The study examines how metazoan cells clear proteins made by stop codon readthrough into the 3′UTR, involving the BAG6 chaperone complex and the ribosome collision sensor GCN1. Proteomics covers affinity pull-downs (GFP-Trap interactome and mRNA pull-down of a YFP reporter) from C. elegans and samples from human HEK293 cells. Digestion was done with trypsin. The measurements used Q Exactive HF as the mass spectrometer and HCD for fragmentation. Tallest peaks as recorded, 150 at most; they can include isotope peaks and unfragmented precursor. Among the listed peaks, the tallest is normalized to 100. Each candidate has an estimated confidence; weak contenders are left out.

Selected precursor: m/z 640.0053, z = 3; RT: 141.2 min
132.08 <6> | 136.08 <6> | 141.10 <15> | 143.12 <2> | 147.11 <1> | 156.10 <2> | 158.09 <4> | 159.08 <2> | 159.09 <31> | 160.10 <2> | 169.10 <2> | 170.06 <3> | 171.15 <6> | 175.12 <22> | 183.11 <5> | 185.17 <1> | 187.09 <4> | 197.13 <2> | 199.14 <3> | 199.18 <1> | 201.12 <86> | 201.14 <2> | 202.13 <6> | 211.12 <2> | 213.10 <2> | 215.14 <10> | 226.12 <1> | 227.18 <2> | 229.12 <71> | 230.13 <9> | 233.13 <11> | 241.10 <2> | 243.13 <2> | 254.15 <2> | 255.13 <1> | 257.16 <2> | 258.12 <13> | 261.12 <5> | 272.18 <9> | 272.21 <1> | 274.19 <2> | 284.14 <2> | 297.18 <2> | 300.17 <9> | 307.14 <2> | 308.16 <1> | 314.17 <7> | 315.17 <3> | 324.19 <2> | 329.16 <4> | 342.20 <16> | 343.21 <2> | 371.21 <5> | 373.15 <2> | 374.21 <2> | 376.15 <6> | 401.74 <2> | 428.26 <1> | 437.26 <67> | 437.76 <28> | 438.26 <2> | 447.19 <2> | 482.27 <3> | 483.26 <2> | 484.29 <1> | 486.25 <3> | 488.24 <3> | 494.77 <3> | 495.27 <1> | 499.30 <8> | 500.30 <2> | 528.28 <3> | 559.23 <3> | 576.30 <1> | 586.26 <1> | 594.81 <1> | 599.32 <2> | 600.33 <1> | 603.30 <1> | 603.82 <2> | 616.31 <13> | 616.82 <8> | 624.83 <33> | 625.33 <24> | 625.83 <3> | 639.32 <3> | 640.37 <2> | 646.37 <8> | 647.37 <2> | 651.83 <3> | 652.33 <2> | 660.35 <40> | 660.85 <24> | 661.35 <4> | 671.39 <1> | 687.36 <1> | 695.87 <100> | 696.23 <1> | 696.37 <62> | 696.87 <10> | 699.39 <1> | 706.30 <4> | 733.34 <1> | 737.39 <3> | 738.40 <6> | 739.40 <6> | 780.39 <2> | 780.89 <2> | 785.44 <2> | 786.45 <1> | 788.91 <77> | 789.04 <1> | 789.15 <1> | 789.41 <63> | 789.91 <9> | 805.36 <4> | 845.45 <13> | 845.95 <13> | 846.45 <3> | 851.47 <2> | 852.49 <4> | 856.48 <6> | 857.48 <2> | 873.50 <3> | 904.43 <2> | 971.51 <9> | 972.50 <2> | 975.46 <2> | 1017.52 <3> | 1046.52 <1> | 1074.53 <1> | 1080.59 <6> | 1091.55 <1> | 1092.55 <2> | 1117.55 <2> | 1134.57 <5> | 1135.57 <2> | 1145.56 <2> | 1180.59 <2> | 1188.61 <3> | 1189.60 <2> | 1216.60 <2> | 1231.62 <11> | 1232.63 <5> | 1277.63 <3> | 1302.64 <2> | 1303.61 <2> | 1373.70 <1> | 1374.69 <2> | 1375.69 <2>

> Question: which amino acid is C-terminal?
Residue: arginine (R).

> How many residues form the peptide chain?
The peptide has 16 residues.

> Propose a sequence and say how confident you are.
DLLWAAPYDARFPQVR (high)

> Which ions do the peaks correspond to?
y1	175.12
y2	274.19
y4	499.30
y5	646.37
y6^2+	401.74
y7	873.50
y7^2+	437.26
y8^2+	494.77
y9^2+	576.30
y10^2+	624.83
y11^2+	660.35
y12^2+	695.87
y13^2+	788.91
y14^2+	845.45
b2	229.12
b3	342.20
b4	528.28
b5	599.32
y1-NH3	158.09
y2-NH3	257.16
y4-NH3	482.27
y6-NH3	785.44
y7-NH3	856.48
y8-NH3	971.51
y9-NH3	1134.57
y10-NH3	1231.62
y10-NH3^2+	616.31
y11-NH3^2+	651.83
y12-NH3	1373.70
y13-NH3^2+	780.39
b3-H2O	324.19
a2	201.12
int. AP-CO	141.10
int. AP	169.10
int. LL-CO	199.18
int. PQ	226.12
int. LL	227.18
int. PY-CO	233.13
int. WA	258.12
int. PY	261.12
int. LW-CO	272.18
int. LW	300.17
int. WAA	329.16
int. LWA	371.21
int. PYD	376.15
int. APYD	447.19
imm. Y	136.08
imm. W	159.09
imm. W iso1	160.10
a2 iso1	202.13
b3 iso1	343.21
y7^2+ iso1	437.76
y7^2+ iso2	438.26
y8^2+ iso1	495.27
y4 iso1	500.30
y10-NH3^2+ iso1	616.82
y10^2+ iso1	625.33
y10^2+ iso2	625.83
y5 iso1	647.37
y11-NH3^2+ iso1	652.33
y11^2+ iso1	660.85
y11^2+ iso2	661.35
y12^2+ iso1	696.37
y12^2+ iso2	696.87
y13-NH3^2+ iso1	780.89
y6-NH3 iso1	786.45
y13^2+ iso1	789.41
y13^2+ iso2	789.91
y14^2+ iso1	845.95
y14^2+ iso2	846.45
y9-NH3 iso1	1135.57
y10-NH3 iso1	1232.63
Likely also present: EITGIEPYLVVFHDC(cam)K/3 at m/z 640.66, with y1 147.11, b2 243.13, y2 307.14, y4 559.23, y5 706.30, y6 805.36, y8 1017.52, y9 1180.59